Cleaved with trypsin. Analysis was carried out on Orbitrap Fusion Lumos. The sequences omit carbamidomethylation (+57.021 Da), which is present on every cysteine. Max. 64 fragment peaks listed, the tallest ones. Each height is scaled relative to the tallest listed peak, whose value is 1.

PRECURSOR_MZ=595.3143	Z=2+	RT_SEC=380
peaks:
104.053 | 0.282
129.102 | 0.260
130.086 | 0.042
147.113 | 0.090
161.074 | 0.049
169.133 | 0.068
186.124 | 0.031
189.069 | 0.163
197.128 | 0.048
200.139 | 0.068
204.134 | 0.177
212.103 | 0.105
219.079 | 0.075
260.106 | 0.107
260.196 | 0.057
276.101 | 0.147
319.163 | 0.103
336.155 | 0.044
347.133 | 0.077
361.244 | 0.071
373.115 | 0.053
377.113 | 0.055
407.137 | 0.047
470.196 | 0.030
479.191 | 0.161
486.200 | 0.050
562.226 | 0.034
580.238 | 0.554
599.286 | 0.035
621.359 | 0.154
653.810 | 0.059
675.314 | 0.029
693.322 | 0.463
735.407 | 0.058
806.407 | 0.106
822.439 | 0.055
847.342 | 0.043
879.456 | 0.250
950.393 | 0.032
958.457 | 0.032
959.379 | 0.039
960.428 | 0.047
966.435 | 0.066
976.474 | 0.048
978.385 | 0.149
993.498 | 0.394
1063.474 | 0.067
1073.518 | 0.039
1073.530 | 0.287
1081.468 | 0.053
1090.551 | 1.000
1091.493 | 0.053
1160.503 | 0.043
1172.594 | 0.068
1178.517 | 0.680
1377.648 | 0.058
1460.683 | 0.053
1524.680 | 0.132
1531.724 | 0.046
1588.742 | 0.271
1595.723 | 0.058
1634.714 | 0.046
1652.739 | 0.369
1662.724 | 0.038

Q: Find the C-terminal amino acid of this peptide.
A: Lysine (K)

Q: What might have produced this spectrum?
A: VPNGSNPYTLK - 99%

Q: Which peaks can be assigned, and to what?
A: 129.10 = y1-H2O; 130.09 = y1-NH3; 147.11 = y1; 169.13 = a2; 197.13 = b2; 260.20 = y2; 361.24 = y3; 470.20 = int(PNGSN); 621.36 = y5; 735.41 = y6; 822.44 = y7; 879.46 = y8; 976.47 = y9-NH3; 993.50 = y9; 1073.53 = y10-NH3; 1090.55 = y10

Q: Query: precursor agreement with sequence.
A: From the calculated m/z, 595.3142, an error of +0.1 ppm follows.

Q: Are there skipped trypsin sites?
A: Missed sites: 0.

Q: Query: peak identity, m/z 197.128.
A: Assignment for m/z 197.128: b2, i.e. the first 2 residues (VP), charge 1+.

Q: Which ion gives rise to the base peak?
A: You are looking at y10 at m/z 1090.551, which corresponds to the last 10 residues (PNGSNPYTLK), charge 1+.